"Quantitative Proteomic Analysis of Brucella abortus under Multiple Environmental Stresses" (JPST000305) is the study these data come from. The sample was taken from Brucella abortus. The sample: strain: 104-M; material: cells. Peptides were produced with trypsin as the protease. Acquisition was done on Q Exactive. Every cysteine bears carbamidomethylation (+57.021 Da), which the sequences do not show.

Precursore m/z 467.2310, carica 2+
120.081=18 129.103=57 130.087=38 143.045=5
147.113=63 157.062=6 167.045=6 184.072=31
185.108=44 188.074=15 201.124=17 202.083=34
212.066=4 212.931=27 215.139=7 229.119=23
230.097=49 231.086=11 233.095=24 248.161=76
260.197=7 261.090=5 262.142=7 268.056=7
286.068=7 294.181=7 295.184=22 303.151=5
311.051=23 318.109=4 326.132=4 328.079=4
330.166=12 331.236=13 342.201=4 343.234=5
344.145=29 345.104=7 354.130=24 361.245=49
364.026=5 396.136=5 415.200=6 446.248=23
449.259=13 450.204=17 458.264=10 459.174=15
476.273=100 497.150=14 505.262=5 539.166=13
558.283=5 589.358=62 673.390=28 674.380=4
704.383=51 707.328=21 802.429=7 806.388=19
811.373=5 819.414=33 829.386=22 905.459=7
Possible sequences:
1) NDDIDLTK [99%]
Bond coverage: 7 of 7 | From protein: Outer membrane protein assembly factor BamD (comL, Q57C87) | Position in protein: 32-39 | Taxon: Brucella abortus | Residues whose order the peaks leave open: none
Fragment assignments:
- 476.273: y(4)
- 248.161: y(2)
- 147.113: y(1)
- 589.358: y(5)
- 129.103: y(1)-H2O
- 704.383: y(6)
- 361.245: y(3)
- 130.087: y(1)-NH3
- 202.083: a(2)
- 819.414: y(7)
- 344.145: DDI internal
- 229.119: DI internal
- 295.184: y(5)²⁺
- 201.124: DI-CO internal
- 459.174: DDID internal
- 330.166: DLT internal
- 458.264: y(4)-H2O
- 215.139: LT internal
- 345.104: b(3)
- 343.234: y(3)-H2O
- 342.201: IDL internal
- 212.066: b(2)-H2O
- 328.079: b(3)-NH3